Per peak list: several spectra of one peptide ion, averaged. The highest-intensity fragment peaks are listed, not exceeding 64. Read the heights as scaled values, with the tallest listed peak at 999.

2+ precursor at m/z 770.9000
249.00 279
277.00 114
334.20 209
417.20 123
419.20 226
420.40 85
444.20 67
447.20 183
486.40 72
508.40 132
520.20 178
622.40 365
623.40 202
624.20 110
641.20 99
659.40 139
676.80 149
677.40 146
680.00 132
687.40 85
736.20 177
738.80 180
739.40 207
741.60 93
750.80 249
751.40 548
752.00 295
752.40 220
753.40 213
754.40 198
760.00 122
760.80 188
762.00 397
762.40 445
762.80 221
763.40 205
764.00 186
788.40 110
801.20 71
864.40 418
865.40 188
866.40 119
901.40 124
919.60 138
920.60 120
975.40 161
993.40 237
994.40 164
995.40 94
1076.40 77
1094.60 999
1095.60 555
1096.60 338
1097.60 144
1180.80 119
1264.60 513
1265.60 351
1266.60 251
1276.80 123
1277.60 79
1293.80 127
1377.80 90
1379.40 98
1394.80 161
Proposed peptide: YIGITELENM[Oxidation]LTK
Conf.: confident, 99%
Chemical formula: C68H113N15O23S | Bonds covered: 11 of 12 | Stretches of unproven order: M10-L11
Matched peaks: 249.00 = a2, 277.00 = b2, 334.20 = b3, 419.20 = a4, 447.20 = b4, 508.40 = y4, 520.20 = a5, 622.40 = y5, 659.40 = b6-H2O, 677.40 = b6, 751.40 = y6, 762.00 = parent-H2O 2+, 864.40 = y7, 865.40 = y7 iso1, 901.40 = b8-H2O, 919.60 = b8, 993.40 = y8, 994.40 = y8 iso1, 1076.40 = y9-H2O, 1094.60 = y9, 1095.60 = y9 iso1, 1264.60 = y11, 1265.60 = y11 iso1, 1293.80 = b11, 1377.80 = y12, 1394.80 = b12

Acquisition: Sample from Danio rerio. The peptide ions were fragmented by CID. Low-resolution MS/MS; allow 0.5 m/z on fragment masses.